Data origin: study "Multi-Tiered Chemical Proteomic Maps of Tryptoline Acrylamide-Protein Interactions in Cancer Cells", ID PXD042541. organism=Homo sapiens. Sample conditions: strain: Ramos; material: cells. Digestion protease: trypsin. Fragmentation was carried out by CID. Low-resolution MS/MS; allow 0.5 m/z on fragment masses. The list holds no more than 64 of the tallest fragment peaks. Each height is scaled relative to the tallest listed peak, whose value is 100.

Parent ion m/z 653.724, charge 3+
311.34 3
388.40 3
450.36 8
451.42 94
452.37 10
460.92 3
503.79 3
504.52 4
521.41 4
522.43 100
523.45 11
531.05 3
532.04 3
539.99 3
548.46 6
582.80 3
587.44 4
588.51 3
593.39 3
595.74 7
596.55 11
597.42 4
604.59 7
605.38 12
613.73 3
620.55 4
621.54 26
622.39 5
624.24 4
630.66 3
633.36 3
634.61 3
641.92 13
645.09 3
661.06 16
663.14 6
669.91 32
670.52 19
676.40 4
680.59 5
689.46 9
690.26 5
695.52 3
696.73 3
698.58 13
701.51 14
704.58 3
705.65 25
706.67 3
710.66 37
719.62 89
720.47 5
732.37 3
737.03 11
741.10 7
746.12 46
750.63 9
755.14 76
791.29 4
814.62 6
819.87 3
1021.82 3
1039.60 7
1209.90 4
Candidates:
  TVVSHSLTTLGLEVAK[+304.2071] - moderate
Observed mass: 1958.150 Da
What each peak is: 451.42 y1; 452.37 y1 M+1; 522.43 y2; 523.45 y2 M+1; 593.39 b6-H2O; 596.55 b12-H2O 2+; 605.38 b12 2+; 621.54 y3; 622.39 y3 M+1; 661.06 b13-H2O 2+; 669.91 b13 2+; 710.66 b14-H2O 2+; 719.62 b14 2+; 746.12 b15-H2O 2+; 750.63 y4; 755.14 b15 2+; 1039.60 b10; 1209.90 b12